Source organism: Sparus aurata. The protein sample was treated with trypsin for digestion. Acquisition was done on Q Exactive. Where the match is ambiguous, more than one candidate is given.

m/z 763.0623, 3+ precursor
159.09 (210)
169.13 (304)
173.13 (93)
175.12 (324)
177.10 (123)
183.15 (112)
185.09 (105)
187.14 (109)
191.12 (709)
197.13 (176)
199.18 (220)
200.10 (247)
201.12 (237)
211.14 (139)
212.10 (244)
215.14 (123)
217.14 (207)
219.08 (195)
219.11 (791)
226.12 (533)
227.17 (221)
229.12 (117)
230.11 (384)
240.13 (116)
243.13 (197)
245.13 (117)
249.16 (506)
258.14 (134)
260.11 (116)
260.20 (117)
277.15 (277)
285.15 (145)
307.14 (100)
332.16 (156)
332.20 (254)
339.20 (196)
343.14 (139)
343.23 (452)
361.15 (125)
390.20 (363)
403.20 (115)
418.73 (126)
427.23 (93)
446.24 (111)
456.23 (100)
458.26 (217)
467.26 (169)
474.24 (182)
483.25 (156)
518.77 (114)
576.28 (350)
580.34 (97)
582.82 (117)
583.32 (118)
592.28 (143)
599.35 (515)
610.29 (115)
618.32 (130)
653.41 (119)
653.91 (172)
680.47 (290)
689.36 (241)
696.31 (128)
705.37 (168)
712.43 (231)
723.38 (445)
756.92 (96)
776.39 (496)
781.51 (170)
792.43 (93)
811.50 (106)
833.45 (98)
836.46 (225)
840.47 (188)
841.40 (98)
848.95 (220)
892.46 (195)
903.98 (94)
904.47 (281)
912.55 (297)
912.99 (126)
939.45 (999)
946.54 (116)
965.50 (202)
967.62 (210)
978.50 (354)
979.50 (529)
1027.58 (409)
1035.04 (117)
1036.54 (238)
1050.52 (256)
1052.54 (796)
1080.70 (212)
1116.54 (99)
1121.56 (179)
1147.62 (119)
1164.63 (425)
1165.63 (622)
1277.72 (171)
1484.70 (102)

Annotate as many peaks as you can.
y1 = 175.12 | y5 = 599.35 | y6 = 712.43 | y7 = 811.50 | y8 = 912.55 | y9 = 1027.58 | y10 = 1164.63 | y10^2 = 582.82 | y11 = 1277.72 | y15^2 = 848.95 | y16^2 = 912.99 | y17^2 = 978.50 | y18^2 = 1035.04 | b2 = 219.11 | b3 = 332.20 | y16-18^2 = 903.98 | y16-17^2 = 904.47 | a2 = 191.12 | y10^2 isotope = 583.32

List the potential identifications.
1. AFIMQNASFLHDTVLPVVER [fairly confident, 90%]

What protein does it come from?
Exocyst complex component 8 (EXOC8, A0A671VPW5), residues 633 to 652.

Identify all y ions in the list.
y1, y5, y6, y7, y8, y9, y10, y11, y15, y16, y17 and y18.

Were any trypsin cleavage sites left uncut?
No missed sites.